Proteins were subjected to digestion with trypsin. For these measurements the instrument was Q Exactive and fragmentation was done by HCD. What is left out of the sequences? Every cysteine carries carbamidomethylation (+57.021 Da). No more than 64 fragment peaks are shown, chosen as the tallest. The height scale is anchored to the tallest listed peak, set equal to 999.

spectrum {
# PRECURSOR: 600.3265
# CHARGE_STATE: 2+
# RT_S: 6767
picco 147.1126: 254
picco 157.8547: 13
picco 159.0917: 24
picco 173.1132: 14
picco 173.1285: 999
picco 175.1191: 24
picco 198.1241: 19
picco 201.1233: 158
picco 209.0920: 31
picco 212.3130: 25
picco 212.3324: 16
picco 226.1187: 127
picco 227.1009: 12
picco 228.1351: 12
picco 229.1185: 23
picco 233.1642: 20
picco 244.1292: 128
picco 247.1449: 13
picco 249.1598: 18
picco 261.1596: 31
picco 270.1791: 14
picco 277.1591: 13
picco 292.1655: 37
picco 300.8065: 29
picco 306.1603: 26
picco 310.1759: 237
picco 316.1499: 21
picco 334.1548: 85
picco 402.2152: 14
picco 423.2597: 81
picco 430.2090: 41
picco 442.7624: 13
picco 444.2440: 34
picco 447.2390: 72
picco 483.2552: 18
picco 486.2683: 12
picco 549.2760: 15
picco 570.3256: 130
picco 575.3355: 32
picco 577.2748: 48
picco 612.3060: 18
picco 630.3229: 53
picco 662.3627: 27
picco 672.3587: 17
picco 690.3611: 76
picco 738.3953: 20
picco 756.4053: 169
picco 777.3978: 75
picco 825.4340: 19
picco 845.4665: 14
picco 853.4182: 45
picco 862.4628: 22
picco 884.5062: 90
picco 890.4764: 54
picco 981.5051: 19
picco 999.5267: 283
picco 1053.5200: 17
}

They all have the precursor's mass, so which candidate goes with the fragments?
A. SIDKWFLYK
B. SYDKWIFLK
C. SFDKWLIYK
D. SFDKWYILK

A fits best. In terms of matched b and y ions, the counts are 13 for A, 2 for B, 6 for C and 2 for D.

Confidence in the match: 0.99
Ions assigned: 147.11 y1+ | 310.18 y2+ | 423.26 y3+ | 570.33 y4+ | 756.41 y5+ | 884.51 y6+ | 999.53 y7+ | 201.12 b2+ | 316.15 b3+ | 444.24 b4+ | 630.32 b5+ | 777.40 b6+ | 890.48 b7+ | 292.17 y2-H2O+ | 173.13 a2+ | 229.12 ID internal | 233.16 FL-CO internal | 244.13 DK internal | 261.16 FL internal | 306.16 WF-CO internal | 334.15 WF internal | 430.21 DKW internal | 447.24 WFL internal | 575.34 KWFL internal | 577.27 DKWF internal | 159.09 W immonium